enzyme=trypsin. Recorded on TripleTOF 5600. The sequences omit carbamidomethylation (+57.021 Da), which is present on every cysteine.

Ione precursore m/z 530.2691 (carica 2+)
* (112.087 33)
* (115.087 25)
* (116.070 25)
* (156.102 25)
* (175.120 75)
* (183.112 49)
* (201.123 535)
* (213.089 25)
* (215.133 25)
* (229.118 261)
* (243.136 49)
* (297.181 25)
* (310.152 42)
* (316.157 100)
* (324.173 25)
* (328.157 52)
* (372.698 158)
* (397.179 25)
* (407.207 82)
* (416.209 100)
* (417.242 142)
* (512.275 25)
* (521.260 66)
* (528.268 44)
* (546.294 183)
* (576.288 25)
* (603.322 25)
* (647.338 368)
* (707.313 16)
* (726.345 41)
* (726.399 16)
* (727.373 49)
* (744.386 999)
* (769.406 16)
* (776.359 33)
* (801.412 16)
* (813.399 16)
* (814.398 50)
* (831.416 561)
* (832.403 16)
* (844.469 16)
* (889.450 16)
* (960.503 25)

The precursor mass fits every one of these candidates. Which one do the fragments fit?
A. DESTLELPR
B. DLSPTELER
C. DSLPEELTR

B, that is, DLSPTELER.

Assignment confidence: confident, 99%
Interpreted peaks:
ion	m/z
y1	175.120
y3	417.242
y4	546.294
y5	647.338
y5++	324.173
y6	744.386
y6++	372.698
y7	831.416
y7++	416.209
b2	229.118
y4-H2O	528.268
y6-NH3	727.373
y7-H2O	813.399
y7-NH3	814.398
y7-H2O++	407.207
a2	201.123
parent-H2O++	521.260
internal EL	243.136
R-NH3 immonium	112.087